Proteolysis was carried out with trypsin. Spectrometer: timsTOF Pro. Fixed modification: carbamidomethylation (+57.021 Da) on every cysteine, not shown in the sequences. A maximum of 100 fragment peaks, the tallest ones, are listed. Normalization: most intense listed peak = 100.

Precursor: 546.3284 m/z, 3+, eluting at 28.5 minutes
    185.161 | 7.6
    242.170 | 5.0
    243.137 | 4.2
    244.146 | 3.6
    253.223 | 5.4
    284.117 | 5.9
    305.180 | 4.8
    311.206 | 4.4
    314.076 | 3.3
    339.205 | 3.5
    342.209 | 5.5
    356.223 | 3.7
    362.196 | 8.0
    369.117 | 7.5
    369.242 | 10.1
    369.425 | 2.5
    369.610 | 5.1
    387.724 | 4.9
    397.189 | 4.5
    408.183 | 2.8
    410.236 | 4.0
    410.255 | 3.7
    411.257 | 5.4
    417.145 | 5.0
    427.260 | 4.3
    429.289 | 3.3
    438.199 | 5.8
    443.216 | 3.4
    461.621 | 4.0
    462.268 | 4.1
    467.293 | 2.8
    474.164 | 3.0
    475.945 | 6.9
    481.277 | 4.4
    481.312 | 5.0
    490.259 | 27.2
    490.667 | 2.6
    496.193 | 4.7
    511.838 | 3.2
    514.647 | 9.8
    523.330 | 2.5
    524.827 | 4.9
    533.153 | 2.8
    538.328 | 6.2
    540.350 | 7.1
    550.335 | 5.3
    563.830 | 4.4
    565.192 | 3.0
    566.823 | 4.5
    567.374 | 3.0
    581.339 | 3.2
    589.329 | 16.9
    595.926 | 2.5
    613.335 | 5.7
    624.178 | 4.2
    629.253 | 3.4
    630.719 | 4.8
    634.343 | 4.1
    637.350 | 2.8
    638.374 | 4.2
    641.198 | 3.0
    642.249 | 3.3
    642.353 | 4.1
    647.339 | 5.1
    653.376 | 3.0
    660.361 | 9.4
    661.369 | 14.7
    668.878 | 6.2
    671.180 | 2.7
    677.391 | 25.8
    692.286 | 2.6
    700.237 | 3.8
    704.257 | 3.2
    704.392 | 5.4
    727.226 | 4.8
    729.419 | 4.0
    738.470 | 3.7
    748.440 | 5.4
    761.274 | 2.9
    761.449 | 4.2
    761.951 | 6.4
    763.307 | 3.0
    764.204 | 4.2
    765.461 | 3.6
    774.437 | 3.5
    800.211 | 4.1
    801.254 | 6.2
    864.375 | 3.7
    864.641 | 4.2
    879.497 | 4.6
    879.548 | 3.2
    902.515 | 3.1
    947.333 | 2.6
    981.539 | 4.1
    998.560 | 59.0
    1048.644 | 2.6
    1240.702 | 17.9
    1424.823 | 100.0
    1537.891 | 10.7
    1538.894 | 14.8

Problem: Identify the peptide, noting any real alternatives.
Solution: VLALNKPAGLAVQGGTK [very high, 99%]

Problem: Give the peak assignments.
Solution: a2 = 185.16, y3 = 305.18, b6-H2O²⁺ = 311.21, y4 = 362.20, int. PAGLA = 410.24, y5 = 490.26, b11²⁺ = 524.83, y12²⁺ = 563.83, y6 = 589.33, y7-H2O = 642.35, y7 = 660.36, y14-NH3²⁺ = 668.88, y14²⁺ = 677.39, y15-NH3²⁺ = 704.39, y11-NH3 = 981.54, y11 = 998.56, b11 = 1048.64, y13 = 1240.70, y15 = 1424.82, y16 = 1537.89, y16 iso1 = 1538.89

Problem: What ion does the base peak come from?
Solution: Assignment for m/z 1424.823: y15, i.e. the last 15 residues (ALNKPAGLAVQGGTK), charge 1+.

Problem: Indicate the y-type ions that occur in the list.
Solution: y3, y4, y5, y6, y7, y11, y12, y13, y14, y15 and y16.

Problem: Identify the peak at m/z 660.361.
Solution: The signal at m/z 660.361 corresponds to y7, namely the last 7 residues (AVQGGTK), charge 1+.

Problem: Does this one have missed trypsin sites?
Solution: None were missed.